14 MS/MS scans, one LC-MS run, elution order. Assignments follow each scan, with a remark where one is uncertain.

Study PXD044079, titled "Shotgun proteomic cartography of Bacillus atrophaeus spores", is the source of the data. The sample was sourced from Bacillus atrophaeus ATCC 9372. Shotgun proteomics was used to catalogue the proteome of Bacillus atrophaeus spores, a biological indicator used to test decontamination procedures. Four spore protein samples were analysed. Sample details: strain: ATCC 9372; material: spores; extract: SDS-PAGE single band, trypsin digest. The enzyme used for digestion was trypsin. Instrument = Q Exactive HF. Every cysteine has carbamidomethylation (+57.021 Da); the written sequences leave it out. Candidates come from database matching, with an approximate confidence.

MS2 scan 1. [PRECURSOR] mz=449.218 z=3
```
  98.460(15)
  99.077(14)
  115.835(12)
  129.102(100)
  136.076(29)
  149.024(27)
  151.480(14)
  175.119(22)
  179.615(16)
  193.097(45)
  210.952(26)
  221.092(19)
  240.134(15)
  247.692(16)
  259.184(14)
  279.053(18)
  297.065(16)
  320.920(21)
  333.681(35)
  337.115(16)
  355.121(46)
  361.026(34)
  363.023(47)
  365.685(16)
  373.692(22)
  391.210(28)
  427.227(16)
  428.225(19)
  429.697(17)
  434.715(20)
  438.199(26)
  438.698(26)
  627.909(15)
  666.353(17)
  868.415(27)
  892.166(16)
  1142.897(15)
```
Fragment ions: 129.102 = y1-H2O+ | 333.681 = y5++ | 136.076 = immonium Y | 868.415 = y7+ | 434.715 = y7++ | 666.353 = y5+ | 240.134 = b2-H2O+
Likeliest peptide: EKGYSDTFRDK [low]

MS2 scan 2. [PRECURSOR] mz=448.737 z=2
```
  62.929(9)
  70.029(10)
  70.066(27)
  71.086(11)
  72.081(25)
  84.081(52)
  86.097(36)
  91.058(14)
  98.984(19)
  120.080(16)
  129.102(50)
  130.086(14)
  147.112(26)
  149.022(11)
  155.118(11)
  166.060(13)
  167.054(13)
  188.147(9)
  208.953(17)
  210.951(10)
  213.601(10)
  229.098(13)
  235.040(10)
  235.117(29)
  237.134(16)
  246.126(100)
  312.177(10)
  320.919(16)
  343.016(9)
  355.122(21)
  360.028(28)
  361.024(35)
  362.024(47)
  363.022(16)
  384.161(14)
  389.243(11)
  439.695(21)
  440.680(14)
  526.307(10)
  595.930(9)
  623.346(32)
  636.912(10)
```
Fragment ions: 246.126 = a2+ | 84.081 = immonium K-NH3 | 129.102 = y1-H2O+ | 86.097 = immonium L/I | 623.346 = y5+ | 70.066 = immonium P | 147.112 = y1+ | 130.086 = y1-NH3+ | 389.243 = y3+ | 312.177 = y5++ | 526.307 = y4+
Likeliest peptide: CLPHLEK [low]

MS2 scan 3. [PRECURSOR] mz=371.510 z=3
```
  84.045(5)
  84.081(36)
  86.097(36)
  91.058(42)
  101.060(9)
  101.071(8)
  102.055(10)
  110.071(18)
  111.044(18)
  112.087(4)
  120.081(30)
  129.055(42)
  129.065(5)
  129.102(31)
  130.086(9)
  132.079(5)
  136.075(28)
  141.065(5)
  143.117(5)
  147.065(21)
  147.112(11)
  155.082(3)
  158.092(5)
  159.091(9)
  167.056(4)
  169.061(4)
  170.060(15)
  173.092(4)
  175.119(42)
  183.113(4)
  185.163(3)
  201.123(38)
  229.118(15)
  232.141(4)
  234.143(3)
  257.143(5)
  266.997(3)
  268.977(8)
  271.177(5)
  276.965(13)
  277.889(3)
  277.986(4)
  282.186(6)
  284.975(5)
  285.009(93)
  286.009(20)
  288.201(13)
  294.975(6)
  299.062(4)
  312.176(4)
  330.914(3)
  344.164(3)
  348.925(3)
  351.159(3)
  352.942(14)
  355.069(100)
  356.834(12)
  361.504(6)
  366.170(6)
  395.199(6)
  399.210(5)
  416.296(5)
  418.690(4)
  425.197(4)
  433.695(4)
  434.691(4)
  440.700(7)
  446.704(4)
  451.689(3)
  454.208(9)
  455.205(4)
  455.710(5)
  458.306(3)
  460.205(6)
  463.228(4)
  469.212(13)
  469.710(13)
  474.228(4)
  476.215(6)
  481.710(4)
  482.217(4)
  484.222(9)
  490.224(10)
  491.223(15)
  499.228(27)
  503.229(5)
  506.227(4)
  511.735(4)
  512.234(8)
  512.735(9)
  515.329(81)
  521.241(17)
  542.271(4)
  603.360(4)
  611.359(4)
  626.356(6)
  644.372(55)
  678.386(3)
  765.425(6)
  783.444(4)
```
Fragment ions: none
Likeliest peptide: no peptide assigned

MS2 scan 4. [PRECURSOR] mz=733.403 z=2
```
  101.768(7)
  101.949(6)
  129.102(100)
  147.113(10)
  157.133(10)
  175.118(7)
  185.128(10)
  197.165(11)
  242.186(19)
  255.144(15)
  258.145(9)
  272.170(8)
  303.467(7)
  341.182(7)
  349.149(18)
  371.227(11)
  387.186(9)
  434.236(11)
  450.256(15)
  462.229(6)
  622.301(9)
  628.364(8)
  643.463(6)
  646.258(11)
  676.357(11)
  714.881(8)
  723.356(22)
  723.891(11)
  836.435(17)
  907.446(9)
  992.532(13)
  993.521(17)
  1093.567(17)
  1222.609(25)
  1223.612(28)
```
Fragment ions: none
Likeliest peptide: not identified
A peptide near this m/z would explain some peaks: LKETGVLTGDTTTK, 2+, precursor 732.40. Ions: 147.113 = y1+ | 242.186 = b2+ | 371.227 = b3+ | 450.256 = y4+ | 622.301 = y6+ | 628.364 = b6+ | 723.356 = y7+ | 836.435 = y8+ | 992.532 = y10+ | 1093.567 = y11+ | 1222.609 = y12+

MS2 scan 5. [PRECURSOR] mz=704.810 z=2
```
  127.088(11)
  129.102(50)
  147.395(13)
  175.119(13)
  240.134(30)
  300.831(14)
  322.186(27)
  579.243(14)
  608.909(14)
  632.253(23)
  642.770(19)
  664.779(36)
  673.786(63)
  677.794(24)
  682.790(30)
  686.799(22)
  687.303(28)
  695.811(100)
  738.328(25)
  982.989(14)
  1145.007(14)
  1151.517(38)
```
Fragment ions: none
Likeliest peptide: unassigned

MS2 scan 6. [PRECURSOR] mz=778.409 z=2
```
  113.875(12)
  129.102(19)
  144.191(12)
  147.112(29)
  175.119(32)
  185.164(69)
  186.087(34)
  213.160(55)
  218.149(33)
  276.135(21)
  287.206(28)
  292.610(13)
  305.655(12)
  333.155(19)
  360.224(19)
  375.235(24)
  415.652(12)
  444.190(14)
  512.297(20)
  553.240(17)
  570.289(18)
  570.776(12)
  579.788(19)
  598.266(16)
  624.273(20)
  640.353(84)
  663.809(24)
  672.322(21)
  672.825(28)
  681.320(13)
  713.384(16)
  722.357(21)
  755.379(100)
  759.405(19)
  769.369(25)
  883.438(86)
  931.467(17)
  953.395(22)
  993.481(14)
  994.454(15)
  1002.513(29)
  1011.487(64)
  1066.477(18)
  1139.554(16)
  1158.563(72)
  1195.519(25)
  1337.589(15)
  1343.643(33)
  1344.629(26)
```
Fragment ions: none
Likeliest peptide: unassigned

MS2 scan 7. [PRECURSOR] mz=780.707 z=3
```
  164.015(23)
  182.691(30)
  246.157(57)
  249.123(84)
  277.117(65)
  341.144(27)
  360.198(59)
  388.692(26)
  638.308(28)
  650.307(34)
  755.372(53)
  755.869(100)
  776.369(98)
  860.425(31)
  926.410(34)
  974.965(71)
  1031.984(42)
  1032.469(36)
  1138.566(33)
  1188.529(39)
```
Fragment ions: none
Likeliest peptide: no confident match

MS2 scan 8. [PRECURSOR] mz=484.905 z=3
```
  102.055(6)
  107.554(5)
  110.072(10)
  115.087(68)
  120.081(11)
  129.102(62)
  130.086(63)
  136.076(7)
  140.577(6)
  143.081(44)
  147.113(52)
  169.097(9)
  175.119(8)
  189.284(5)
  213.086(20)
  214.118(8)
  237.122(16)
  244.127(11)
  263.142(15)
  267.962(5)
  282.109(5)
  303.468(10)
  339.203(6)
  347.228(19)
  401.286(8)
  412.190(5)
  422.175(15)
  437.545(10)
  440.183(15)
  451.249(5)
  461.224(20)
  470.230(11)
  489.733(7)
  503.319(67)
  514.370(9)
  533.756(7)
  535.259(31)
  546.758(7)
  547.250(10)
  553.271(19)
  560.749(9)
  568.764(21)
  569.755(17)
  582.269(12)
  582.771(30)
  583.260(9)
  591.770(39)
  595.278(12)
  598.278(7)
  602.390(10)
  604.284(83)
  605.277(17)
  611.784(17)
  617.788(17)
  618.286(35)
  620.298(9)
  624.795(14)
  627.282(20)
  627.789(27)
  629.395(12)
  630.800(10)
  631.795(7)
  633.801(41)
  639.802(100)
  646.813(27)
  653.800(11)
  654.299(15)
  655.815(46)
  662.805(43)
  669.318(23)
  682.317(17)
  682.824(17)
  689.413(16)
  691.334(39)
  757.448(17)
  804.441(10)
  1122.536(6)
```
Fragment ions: none
Likeliest peptide: no peptide assigned
A peptide near this m/z would explain some peaks: TNHSIPDSVGVSLK, 3+, precursor 485.26. Ions: 147.113 = y1+ | 347.228 = y3+ | 503.319 = y5+ | 553.271 = b5+ | 602.390 = y6+ | 804.441 = y8+

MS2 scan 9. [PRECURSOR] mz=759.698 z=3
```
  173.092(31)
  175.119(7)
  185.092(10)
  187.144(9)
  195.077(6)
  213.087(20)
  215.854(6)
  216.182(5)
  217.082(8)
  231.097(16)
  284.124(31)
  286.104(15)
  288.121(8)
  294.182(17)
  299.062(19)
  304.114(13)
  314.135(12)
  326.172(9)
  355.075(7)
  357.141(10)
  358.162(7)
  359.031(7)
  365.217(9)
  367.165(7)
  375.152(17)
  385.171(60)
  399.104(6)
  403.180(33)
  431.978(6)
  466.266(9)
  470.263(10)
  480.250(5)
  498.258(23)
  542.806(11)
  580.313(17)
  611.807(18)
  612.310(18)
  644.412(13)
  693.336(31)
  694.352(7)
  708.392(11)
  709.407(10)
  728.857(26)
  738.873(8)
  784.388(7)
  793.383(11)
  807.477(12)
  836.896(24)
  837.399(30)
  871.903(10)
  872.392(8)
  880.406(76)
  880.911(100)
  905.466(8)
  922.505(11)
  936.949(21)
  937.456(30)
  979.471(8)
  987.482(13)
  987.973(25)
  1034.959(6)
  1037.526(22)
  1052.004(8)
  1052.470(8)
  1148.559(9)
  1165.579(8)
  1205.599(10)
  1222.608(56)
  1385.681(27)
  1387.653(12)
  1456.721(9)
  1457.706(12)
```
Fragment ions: none
Likeliest peptide: none found
A peptide near this m/z would explain some peaks: ATETISSEAYGQDDVKNTAFK, 3+, precursor 759.03. Ions: 173.092 = b2+ | 294.182 = y2+ | 365.217 = y3+ | 403.180 = b4+ | 466.266 = y4+ | 580.313 = y5+ | 807.477 = y7+ | 922.505 = y8+ | 1037.526 = y9+ | 1165.579 = y10+ | 1222.608 = y11+

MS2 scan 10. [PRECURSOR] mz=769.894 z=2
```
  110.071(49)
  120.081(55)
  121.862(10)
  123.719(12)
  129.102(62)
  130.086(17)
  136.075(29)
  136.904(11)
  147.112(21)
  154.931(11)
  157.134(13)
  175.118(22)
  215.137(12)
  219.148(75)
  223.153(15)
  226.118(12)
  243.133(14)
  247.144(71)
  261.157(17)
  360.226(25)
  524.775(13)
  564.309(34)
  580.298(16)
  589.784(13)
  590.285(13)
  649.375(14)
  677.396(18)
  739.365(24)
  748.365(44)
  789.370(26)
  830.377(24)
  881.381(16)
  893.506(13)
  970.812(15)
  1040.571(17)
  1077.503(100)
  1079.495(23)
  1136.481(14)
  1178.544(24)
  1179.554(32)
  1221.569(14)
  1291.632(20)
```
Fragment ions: none
Likeliest peptide: unidentified

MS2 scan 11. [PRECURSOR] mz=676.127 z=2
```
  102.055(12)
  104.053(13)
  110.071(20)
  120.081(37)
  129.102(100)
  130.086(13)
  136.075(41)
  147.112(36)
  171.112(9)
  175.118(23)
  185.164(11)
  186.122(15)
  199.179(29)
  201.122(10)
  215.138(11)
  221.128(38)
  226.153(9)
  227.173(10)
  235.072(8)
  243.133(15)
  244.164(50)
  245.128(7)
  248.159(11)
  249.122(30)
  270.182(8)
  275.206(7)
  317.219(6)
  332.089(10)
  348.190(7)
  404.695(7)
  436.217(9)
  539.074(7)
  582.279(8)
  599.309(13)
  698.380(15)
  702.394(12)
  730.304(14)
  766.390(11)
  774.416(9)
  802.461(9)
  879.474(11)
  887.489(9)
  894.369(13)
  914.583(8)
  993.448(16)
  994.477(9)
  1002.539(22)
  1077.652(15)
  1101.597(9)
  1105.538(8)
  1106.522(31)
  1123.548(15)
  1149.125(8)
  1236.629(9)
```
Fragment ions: none
Likeliest peptide: no reliable match

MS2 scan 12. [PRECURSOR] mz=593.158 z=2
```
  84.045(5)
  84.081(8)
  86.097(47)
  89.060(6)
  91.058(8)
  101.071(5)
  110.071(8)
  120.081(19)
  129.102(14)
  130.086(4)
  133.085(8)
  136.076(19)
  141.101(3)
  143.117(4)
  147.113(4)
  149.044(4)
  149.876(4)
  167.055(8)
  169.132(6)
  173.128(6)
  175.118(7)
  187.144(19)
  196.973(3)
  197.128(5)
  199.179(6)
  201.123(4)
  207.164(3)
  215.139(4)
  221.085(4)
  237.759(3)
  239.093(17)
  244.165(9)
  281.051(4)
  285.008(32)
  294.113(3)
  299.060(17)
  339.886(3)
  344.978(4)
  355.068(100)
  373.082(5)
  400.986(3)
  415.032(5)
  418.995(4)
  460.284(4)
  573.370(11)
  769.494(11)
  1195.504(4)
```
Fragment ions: none
Likeliest peptide: unidentified

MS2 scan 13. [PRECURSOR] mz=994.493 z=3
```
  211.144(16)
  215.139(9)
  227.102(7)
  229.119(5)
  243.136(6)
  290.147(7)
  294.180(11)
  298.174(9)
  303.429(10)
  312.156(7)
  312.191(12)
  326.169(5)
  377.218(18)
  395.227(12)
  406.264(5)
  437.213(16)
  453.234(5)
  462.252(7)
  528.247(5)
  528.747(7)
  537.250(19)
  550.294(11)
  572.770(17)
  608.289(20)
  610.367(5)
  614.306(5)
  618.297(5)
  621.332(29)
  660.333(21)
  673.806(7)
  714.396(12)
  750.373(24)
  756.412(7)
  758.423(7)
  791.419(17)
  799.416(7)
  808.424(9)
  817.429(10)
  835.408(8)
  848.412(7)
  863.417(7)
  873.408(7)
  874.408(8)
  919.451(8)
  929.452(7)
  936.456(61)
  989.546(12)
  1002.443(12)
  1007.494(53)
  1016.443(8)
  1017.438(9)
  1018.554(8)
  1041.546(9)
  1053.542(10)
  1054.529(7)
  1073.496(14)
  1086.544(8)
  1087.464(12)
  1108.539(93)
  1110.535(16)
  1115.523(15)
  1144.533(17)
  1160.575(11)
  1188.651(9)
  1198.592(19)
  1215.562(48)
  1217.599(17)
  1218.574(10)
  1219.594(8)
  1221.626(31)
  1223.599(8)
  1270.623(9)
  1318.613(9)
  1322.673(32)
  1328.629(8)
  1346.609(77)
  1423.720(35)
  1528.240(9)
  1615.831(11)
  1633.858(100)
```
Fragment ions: none
Likeliest peptide: no confident match

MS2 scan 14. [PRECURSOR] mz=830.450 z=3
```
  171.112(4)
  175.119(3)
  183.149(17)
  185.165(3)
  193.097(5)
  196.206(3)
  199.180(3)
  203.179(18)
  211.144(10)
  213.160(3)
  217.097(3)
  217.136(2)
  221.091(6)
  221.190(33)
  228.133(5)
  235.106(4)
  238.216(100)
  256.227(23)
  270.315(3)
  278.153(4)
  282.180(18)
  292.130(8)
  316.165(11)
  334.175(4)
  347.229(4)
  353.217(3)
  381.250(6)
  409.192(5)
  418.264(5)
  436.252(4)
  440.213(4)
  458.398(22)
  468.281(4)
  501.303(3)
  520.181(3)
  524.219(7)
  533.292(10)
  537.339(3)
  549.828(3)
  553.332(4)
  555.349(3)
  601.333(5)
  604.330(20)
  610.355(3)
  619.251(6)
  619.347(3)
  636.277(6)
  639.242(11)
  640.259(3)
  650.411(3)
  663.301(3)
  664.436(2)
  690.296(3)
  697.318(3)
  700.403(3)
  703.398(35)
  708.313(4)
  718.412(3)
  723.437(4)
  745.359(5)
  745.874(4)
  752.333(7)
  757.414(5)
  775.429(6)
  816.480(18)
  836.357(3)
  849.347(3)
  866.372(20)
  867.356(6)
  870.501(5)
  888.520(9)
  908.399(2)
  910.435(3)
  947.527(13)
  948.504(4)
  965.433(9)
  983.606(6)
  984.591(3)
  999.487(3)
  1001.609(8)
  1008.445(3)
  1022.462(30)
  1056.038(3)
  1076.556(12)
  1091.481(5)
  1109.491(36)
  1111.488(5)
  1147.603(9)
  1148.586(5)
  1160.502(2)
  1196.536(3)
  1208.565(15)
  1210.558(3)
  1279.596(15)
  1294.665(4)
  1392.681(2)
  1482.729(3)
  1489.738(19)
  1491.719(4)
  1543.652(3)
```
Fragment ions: 1489.738 = b14-H2O+ | 175.119 = y1+
Likeliest peptide: ITVLHADEVIEATDEPVRAVRR [low]; else QVLSSRHPAVIYPGNIQGRHMK picked at isotope +1 [very low]
The evidence is split between these peptides.
Further peaks fit a co-eluting peptide: FSVLTAVGLLPIAVSGVNIDDMMK, 3+, precursor 830.78. Ions: 235.106 = b2+ | 278.153 = y2+ | 334.175 = b3+ | 409.192 = y3+ | 524.219 = y4+ | 619.347 = b6+ | 718.412 = b7+ | 752.333 = y6+ | 775.429 = b8+ | 866.372 = y7+ | 888.520 = b9+ | 1001.609 = b10+ | 1022.462 = y9+ | 1109.491 = y10+ | 1208.565 = y11+ | 1279.596 = y12+ | 1392.681 = y13+